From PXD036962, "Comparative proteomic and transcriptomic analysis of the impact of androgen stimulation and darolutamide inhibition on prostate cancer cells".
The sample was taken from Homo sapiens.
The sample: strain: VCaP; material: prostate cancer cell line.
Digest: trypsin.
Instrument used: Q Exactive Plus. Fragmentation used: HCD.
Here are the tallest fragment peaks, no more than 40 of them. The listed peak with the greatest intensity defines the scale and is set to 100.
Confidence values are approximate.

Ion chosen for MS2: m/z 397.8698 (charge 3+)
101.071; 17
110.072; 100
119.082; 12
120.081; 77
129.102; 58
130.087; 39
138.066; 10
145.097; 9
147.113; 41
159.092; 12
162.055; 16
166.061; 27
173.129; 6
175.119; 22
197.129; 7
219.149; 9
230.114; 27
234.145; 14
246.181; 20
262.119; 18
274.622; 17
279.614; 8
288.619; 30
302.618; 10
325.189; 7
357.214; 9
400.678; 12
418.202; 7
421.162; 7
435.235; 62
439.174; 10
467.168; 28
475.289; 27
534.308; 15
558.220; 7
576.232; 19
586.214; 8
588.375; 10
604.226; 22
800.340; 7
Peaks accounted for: 147.113 [y(1)], 246.181 [y(2)], 475.289 [y(4)], 588.375 [y(5)], 166.061 [b(1)], 467.168 [b(3)], 604.226 [b(4)], 302.618 [b(4)++], 129.102 [y(1)-H2O], 130.087 [y(1)-NH3], 357.214 [y(3)-NH3], 586.214 [b(4)-H2O], 400.678 [b(6)-H2O++], 138.066 [a(1)], 439.174 [a(3)], 576.232 [a(4)], 230.114 [internal-TQ], 101.071 [imm Q], 110.072 [imm H], 159.092 [imm W]
Top candidate: [Formyl]-HWDHLTQVK
ID confidence: 0.80